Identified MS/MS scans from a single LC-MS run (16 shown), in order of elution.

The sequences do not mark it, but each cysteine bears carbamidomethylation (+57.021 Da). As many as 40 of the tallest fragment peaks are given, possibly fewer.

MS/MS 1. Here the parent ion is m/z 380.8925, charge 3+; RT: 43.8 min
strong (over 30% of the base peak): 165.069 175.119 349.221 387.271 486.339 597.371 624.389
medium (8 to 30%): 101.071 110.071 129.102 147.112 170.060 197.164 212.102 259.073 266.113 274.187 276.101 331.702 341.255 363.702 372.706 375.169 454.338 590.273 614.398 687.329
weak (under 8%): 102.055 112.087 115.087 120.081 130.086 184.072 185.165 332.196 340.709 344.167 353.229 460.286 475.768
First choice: KVLIPEENAK - 90%
Order not fixed by the main ion series: K1-L3, N8-A9
Explained peaks: 102.06 = Imm-E, 129.10 = y_1-H2O, 130.09 = y_1-NH3, 147.11 = y_1, 332.20 = y_3, 341.26 = b_3, 344.17 = y_6^2, 454.34 = b_4, 590.27 = y_5, 687.33 = y_6

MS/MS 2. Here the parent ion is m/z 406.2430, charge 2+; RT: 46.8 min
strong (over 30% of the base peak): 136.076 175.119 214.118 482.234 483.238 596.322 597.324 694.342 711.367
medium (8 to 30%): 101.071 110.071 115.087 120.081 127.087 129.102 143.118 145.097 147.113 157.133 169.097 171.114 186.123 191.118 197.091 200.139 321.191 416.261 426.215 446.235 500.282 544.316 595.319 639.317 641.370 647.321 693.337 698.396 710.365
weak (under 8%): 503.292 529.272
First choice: LGPQQLR - 90%
Order not fixed by the main ion series: Q5-L6
Explained peaks: 101.07 = Imm-Q, 143.12 = a_2, 171.11 = b_2, 175.12 = y_1, 321.19 = y_5^2, 416.26 = y_3, 544.32 = y_4, 641.37 = y_5, 698.40 = y_6

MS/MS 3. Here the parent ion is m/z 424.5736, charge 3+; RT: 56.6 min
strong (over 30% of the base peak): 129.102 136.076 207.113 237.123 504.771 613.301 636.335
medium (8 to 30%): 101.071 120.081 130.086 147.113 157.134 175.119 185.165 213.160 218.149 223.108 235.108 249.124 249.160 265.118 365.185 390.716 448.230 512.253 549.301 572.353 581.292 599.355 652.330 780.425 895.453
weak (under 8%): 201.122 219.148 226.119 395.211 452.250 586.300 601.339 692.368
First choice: GKLPSPDAM(ox)LVK - 90%
Order not fixed by the main ion series: G1-S5, D7-V11
Explained peaks: 129.10 = y_1-H2O, 130.09 = y_1-NH3, 147.11 = y_1, 395.21 = y_7^2, 504.77 = b_10-H2O^2, 692.37 = y_6
Probably co-isolated: TYLDKAEAYAK, 3+, precursor 424.89. Ions: 218.15 = y_2, 265.12 = b_2, 452.25 = y_4, 581.29 = y_5, 652.33 = y_6, 780.43 = y_7, 895.45 = y_8

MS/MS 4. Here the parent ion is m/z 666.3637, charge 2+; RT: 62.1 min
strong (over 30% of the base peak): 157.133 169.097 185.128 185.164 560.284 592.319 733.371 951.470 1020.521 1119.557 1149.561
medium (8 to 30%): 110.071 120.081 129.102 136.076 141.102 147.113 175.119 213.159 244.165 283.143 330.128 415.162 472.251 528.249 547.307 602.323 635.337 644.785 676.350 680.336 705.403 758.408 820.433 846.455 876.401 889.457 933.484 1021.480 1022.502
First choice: IVPAMDLPNHPK - 99%
Order not fixed by the main ion series: I1-V2, P8-H10
Explained peaks: 110.07 = Imm-H, 129.10 = y_1-H2O, 141.10 = int. PA-CO, 147.11 = y_1, 169.10 = int. PA, 185.16 = a_2, 213.16 = b_2, 244.17 = y_2, 415.16 = int. PAMD, 528.25 = int. PAMDL, 560.28 = y_10^2, 592.32 = y_5, 705.40 = y_6, 820.43 = y_7, 933.48 = b_9-H2O, 951.47 = y_8, 1022.50 = y_9, 1119.56 = y_10
Probably co-isolated: ALESSLGEAETVK, 2+, precursor 667.35. Ions: 185.13 = b_2, 547.31 = y_5, 676.35 = y_6, 733.37 = y_7, 846.46 = y_8, 1020.52 = y_10, 1149.56 = y_11

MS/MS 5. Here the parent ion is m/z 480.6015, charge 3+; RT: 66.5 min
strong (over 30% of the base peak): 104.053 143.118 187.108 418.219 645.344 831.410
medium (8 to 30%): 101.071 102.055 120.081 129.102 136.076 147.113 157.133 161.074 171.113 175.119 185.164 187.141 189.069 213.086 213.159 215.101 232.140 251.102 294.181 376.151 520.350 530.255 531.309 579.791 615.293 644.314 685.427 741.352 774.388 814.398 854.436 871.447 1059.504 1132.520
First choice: TKAYEQAQLIFK - 90%
Order not fixed by the main ion series: T1-Q8
Explained peaks: 101.07 = Imm-Q, 102.06 = Imm-E, 120.08 = Imm-F, 129.10 = y_1-H2O, 136.08 = Imm-Y, 147.11 = y_1, 294.18 = y_2, 520.35 = y_4, 774.39 = b_7-H2O

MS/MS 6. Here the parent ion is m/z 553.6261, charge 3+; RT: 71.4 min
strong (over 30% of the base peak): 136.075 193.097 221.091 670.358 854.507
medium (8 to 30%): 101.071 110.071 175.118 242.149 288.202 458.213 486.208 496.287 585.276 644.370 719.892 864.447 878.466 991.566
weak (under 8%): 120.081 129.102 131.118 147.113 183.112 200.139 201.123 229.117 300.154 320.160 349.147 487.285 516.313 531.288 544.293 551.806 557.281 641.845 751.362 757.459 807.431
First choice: GYVGYQHPLQVEIR - 99%
Order not fixed by the main ion series: G1-Y2, Y5-Q6, V11-E12
Explained peaks: 101.07 = Imm-Q, 110.07 = Imm-H, 136.08 = Imm-Y, 175.12 = y_1, 193.10 = a_2, 201.12 = int. VE-CO, 221.09 = b_2, 229.12 = int. VE, 242.15 = int. LQ, 288.20 = y_2, 320.16 = b_3, 349.15 = int. GYQ, 486.21 = int. GYQH, 487.29 = y_8-H2O^2, 496.29 = y_8^2, 516.31 = y_4, 551.81 = y_9-NH3^2, 641.85 = y_10^2, 644.37 = y_5, 670.36 = y_11^2, 719.89 = y_12^2, 757.46 = y_6, 854.51 = y_7, 991.57 = y_8

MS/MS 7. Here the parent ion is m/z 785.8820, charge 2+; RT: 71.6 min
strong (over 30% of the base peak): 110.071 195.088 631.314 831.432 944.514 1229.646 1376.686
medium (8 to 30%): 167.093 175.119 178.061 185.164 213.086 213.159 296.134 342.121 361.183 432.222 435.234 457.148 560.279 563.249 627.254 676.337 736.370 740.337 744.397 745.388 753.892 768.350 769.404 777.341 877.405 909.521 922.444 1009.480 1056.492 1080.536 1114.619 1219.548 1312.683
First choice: GHM(ox)DGLLSIAQAGER - 99%
Order not fixed by the main ion series: G1-H2, G5-L6, G13-E14
Explained peaks: 110.07 = Imm-H, 167.09 = a_2, 175.12 = y_1, 195.09 = b_2, 342.12 = b_3, 361.18 = y_3, 432.22 = y_4, 457.15 = b_4, 560.28 = y_5, 627.25 = b_6, 631.31 = y_6, 676.34 = b_7-CH4SO, 740.34 = b_7, 744.40 = y_7, 831.43 = y_8, 922.44 = b_9-H2O, 944.51 = y_9, 1114.62 = y_11, 1229.65 = y_12, 1312.68 = y_13-CH4SO, 1376.69 = y_13

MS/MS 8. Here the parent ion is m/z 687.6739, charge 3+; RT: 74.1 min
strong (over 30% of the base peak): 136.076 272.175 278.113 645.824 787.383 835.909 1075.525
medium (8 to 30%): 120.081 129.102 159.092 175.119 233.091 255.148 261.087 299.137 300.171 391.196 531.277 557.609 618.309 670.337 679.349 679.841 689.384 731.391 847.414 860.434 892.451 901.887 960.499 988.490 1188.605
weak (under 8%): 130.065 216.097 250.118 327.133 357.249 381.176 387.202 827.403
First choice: YNLPPADPAREEYQIER - 90%
Order not fixed by the main ion series: Y1-N2, P5-D7, P8-E16
Explained peaks: 136.08 = Imm-Y, 175.12 = y_1, 250.12 = a_2, 261.09 = b_2-NH3, 278.11 = b_2, 381.18 = int. PPAD, 391.20 = b_3, 557.61 = y_14^3, 645.82 = y_10^2, 787.38 = y_13^2, 827.40 = y_14-NH3^2, 835.91 = y_14^2, 892.45 = y_15^2
Probably co-isolated: WLSQELSPETGK, 2+, precursor 687.85. Ions: 300.17 = b_2, 387.20 = b_3, 531.28 = y_5, 618.31 = y_6, 731.39 = y_7, 860.43 = y_8, 988.49 = y_9, 1075.53 = y_10, 1188.61 = y_11

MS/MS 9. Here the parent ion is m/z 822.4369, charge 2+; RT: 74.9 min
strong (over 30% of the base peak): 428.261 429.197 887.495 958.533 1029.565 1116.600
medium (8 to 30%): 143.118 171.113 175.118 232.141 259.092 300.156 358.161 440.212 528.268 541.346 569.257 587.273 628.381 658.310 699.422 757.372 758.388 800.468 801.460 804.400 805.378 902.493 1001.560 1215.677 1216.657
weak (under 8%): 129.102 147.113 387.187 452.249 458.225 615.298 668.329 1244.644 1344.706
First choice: AVEEVSAASTASIPVGR - 99%
Order not fixed by the main ion series: A1-V2, P14-V15
Explained peaks: 143.12 = a_2, 171.11 = b_2, 175.12 = y_1, 232.14 = y_2, 259.09 = int. EE, 300.16 = b_3, 358.16 = int. VEE, 387.19 = int. EVSA, 428.26 = y_4, 429.20 = b_4, 528.27 = b_5, 541.35 = y_5, 615.30 = b_6, 628.38 = y_6, 668.33 = b_7-H2O, 699.42 = y_7, 757.37 = b_8, 800.47 = y_8, 887.50 = y_9, 958.53 = y_10, 1029.57 = y_11, 1116.60 = y_12, 1215.68 = y_13, 1344.71 = y_14

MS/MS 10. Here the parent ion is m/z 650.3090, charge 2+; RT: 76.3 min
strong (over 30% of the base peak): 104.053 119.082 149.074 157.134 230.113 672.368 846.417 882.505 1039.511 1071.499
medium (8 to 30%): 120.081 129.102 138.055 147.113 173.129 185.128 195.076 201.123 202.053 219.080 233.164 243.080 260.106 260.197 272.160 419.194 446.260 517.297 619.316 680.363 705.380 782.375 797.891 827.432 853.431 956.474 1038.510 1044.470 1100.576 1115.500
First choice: AIADFYNSDVGK - 90%
Order not fixed by the main ion series: A1-I2, D4-F5, N7-G11
Explained peaks: 120.08 = Imm-F, 129.10 = y_1-H2O, 147.11 = y_1, 157.13 = a_2, 185.13 = b_2, 619.32 = y_6, 782.38 = y_7, 1044.47 = y_9, 1115.50 = y_10
Probably co-isolated: TVAM(ox)PIPALSER, 2+, precursor 650.85. Ions: 201.12 = b_2, 272.16 = b_3, 419.19 = b_4, 672.37 = y_6, 882.51 = y_8, 1100.58 = y_10

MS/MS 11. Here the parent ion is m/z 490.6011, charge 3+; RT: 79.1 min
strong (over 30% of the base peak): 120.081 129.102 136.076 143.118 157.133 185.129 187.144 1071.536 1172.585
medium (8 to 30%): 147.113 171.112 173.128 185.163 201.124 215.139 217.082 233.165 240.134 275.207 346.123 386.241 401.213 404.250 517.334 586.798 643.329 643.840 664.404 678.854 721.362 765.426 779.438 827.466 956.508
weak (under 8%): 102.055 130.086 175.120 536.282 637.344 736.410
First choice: IALTDEYFIEKK - 99%
Order not fixed by the main ion series: none
Explained peaks: 102.06 = Imm-E, 120.08 = Imm-F, 129.10 = y_1-H2O, 130.09 = y_1-NH3, 136.08 = Imm-Y, 147.11 = y_1, 157.13 = a_2, 185.13 = b_2, 187.14 = int. LT-CO, 215.14 = int. LT, 217.08 = int. TD, 275.21 = y_2, 346.12 = int. TDE, 386.24 = y_3-H2O, 404.25 = y_3, 517.33 = y_4, 586.80 = y_9^2, 643.33 = b_6, 664.40 = y_5, 678.85 = y_11^2, 827.47 = y_6, 956.51 = y_7, 1071.54 = y_8, 1172.59 = y_9

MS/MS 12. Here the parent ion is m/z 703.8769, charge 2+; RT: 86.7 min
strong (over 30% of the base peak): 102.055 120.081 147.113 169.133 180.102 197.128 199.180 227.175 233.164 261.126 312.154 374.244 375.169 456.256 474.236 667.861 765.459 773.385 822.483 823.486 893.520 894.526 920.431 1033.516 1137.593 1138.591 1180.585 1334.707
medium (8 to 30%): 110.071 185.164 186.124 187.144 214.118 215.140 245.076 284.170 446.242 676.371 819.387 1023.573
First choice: IIFITDEAGAAASK - 90%
Order not fixed by the main ion series: D6-S13
Explained peaks: 102.06 = Imm-E, 120.08 = Imm-F, 147.11 = y_1, 199.18 = a_2, 214.12 = int. AAA, 227.18 = b_2, 374.24 = b_3, 819.39 = y_9, 920.43 = y_10, 1033.52 = y_11, 1180.59 = y_12

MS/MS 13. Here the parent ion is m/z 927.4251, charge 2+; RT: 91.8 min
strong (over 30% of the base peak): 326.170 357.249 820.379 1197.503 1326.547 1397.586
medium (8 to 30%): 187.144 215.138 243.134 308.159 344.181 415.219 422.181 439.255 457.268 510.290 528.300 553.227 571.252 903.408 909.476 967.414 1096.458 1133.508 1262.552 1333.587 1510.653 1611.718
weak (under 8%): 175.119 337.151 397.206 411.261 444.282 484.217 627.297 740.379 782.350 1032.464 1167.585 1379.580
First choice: EITIAETEM(ox)PGLMSCR - 99%
Order not fixed by the main ion series: E1-I2, P10-L12, S14-C15
Explained peaks: 175.12 = y_1, 215.14 = a_2, 243.13 = b_2, 326.17 = b_3-H2O, 344.18 = b_3, 415.22 = int. TIAE, 422.18 = y_3, 439.26 = b_4-H2O, 457.27 = b_4, 510.29 = b_5-H2O, 528.30 = b_5, 553.23 = y_4, 740.38 = b_7-H2O, 820.38 = y_7, 967.41 = y_8, 1032.46 = y_9-CH4SO, 1096.46 = y_9, 1133.51 = y_10-CH4SO, 1197.50 = y_10, 1262.55 = y_11-CH4SO, 1326.55 = y_11, 1333.59 = y_12-CH4SO, 1379.58 = y_12-H2O, 1397.59 = y_12, 1611.72 = y_14

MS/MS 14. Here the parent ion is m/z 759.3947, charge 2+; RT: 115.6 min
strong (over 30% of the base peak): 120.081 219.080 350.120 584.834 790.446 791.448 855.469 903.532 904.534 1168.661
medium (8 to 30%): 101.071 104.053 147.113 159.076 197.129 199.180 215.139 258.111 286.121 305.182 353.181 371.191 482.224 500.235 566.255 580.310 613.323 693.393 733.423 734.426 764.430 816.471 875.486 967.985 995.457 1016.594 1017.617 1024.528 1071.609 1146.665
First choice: M(ox)AMPPVPEELFLK - 90%
Order not fixed by the main ion series: M1-A2, P5-V6, P7-L12
Explained peaks: 104.05 = Imm-M, 120.08 = Imm-F, 147.11 = y_1, 219.08 = b_2, 286.12 = b_3-CH4SO, 350.12 = b_3, 584.83 = y_10^2, 875.49 = y_7, 1071.61 = y_9, 1168.66 = y_10
Probably co-isolated: EIQELIGPLGFTAK, 2+, precursor 758.42. Ions: 371.19 = b_3, 500.24 = b_4, 613.32 = b_5, 733.42 = y_7, 790.45 = y_8, 903.53 = y_9

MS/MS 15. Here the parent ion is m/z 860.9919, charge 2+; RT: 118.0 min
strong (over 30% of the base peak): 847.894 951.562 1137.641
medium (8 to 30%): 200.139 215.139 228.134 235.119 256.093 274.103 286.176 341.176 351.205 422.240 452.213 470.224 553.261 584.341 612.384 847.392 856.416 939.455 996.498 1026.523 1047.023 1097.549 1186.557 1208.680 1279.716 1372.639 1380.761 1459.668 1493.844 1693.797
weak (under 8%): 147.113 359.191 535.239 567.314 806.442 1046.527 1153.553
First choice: QVLTAAWPEIPAGIVR - 99%
Order not fixed by the main ion series: Q1-V2, P8-I10, P11-R16
Explained peaks: 200.14 = a_2, 215.14 = int. LT, 228.13 = b_2, 286.18 = int. LTA, 567.31 = b_6-NH3, 584.34 = b_6, 612.38 = y_6, 951.56 = y_9, 1137.64 = y_10, 1208.68 = y_11, 1279.72 = y_12, 1380.76 = y_13, 1493.84 = y_14
Probably co-isolated: EGSLTTIALPHSWCGYGDVIAGFK, 3+, precursor 860.43. Ions: 147.11 = y_1, 274.10 = b_3, 351.21 = y_3, 422.24 = y_4, 806.44 = y_8, 1026.52 = y_10, 1186.56 = y_11, 1372.64 = y_12, 1459.67 = y_13

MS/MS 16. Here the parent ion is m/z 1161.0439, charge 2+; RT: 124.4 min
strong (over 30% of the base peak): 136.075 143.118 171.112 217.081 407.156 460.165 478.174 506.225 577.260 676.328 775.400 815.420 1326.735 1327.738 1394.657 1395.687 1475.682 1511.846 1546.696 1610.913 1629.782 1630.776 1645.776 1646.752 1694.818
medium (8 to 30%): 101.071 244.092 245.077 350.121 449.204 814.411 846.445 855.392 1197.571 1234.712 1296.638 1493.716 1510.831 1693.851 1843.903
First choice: AVYDQVVAEFQHLETLQSED - 90%
Order not fixed by the main ion series: A1-V2, Y3-D4, E9-E14, T15-L16, S18-D20
Explained peaks: 101.07 = Imm-Q, 136.08 = Imm-Y, 143.12 = a_2, 171.11 = b_2, 217.08 = int. SE, 244.09 = int. DQ, 245.08 = y_2-H2O, 350.12 = y_3, 407.16 = int. YDQ, 449.20 = b_4, 460.17 = y_4-H2O, 478.17 = y_4, 506.23 = int. VYDQ, 577.26 = b_5, 676.33 = b_6, 775.40 = b_7, 846.45 = b_8, 1475.68 = y_12, 1546.70 = y_13, 1629.78 = b_14, 1630.78 = b_14 13C, 1645.78 = y_14, 1843.90 = b_16

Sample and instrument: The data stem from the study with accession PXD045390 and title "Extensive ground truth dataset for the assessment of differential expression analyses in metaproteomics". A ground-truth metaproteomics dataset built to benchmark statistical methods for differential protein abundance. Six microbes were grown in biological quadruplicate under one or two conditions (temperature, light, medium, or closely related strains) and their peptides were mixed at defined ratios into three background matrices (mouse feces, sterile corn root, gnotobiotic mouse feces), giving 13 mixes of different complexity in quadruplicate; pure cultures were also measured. Proteins were proteolysed with trypsin. The mass spectrometer used was Orbitrap Exploris 480, with HCD as the fragmentation method.